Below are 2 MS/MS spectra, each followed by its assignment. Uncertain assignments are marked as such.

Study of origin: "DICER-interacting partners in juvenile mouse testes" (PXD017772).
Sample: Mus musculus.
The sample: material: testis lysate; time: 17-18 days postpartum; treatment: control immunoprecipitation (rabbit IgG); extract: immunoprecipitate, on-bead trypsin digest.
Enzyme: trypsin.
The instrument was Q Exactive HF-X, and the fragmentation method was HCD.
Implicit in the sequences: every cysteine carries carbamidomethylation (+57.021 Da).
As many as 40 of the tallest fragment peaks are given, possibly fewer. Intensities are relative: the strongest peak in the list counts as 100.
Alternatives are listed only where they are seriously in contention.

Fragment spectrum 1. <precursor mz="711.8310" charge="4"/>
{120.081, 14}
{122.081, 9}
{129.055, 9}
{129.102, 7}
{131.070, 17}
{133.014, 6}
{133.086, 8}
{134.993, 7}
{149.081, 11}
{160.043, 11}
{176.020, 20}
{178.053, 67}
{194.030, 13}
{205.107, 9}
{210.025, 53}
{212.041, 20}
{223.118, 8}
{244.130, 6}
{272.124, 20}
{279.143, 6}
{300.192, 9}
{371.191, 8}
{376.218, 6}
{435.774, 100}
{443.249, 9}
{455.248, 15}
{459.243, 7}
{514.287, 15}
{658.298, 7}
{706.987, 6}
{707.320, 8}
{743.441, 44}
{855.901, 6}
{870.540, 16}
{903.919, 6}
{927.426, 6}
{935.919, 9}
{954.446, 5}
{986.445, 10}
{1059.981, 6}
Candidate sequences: {"WQRGDVFTCSVMHEALHNHYTQK": "outside chance, 25%"}
Labelled peaks:
- y3, 376.22
- y7, 927.43
- y9(3+), 371.19
- y1-H2O, 129.10
- a3, 443.25
- parent-H2O(4+), 707.32
- imm(F), 120.08

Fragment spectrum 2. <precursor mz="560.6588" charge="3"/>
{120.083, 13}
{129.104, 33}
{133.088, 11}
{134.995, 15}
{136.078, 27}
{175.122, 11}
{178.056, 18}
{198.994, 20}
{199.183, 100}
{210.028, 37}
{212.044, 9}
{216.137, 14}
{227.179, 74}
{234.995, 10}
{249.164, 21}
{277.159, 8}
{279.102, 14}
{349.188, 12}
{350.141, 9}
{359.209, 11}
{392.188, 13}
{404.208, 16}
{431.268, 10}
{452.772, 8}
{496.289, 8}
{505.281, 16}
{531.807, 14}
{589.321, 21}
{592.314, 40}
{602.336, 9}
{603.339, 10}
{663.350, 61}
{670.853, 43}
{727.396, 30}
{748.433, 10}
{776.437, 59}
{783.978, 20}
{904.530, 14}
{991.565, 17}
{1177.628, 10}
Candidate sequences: {"LLIYSASRLASGVSSR": "favoured, 75%"}
Labelled peaks:
- y1, 175.12
- y3, 349.19
- y5, 505.28
- y6, 592.31
- y7, 663.35
- y8, 776.44
- y12, 1177.63
- y12(2+), 589.32
- y13(2+), 670.85
- y14(2+), 727.40
- b2, 227.18
- b7, 748.43
- b8, 904.53
- b8(2+), 452.77
- a2, 199.18
- internal IY-CO, 249.16
- internal IY, 277.16
- imm(Y), 136.08